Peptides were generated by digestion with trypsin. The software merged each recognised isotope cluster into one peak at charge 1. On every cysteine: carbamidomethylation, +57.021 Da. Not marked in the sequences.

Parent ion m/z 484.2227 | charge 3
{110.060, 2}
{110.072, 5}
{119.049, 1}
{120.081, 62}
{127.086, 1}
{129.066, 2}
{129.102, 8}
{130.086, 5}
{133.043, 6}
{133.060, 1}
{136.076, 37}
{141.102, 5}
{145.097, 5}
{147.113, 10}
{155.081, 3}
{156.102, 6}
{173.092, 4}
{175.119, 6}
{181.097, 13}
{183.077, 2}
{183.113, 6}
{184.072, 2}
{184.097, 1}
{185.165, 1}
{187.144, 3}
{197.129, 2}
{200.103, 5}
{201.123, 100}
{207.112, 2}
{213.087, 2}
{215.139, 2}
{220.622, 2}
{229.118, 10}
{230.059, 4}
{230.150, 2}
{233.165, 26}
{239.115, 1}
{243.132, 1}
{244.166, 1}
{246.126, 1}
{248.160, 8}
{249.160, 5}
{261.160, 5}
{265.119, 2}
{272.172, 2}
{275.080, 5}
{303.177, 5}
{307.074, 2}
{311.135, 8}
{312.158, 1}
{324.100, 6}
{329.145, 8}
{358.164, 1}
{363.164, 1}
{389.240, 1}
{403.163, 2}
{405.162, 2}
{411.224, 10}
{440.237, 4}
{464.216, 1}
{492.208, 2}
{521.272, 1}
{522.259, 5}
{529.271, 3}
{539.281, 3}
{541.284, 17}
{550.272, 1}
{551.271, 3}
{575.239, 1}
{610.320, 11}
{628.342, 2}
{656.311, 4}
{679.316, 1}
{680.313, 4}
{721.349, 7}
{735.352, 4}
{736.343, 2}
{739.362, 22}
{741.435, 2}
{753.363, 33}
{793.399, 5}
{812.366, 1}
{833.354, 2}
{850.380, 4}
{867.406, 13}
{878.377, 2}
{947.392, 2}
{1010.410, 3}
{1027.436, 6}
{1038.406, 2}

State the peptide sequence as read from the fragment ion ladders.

Charge 3+ and m/z 484.2227 put the neutral mass of the precursor at 1449.646 Da.

y ladder, read from the C-terminal end, beginning with water plus a proton (19.018):
y1 175.119: +156.101 = R
y2 303.177: +128.058 = Q
y3 440.237: +137.060 = H
y4 541.284: +101.047 = T
y5 656.311: +115.027 = D
y6 753.363: +97.052 = P
y7 867.406: +114.043 = N
y8 1027.436: +160.030 = C(+57.02)
Taking the last y ion from MH+ leaves 423.22 = a gap of unknown composition

Putting the steps together: {423.22}CNPDTHQR. This is not a full sequence.

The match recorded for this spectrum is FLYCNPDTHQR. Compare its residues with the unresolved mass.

423.22 = FLY (calculated 423.216)
The peptide's calculated mass is 1449.646 Da.

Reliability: almost certain, 99%
Fragment assignments:
110.072 → imm(H)
120.081 → imm(F)
133.043 → imm(C(cam))
136.076 → imm(Y)
175.119 → y1
220.622 → y3(2+)
233.165 → a2
261.160 → b2
303.177 → y2
440.237 → y3
541.284 → y4
656.311 → y5
735.352 → y6-H2O
736.343 → y6-NH3
753.363 → y6
850.380 → y7-NH3
867.406 → y7
1010.410 → y8-NH3
1027.436 → y8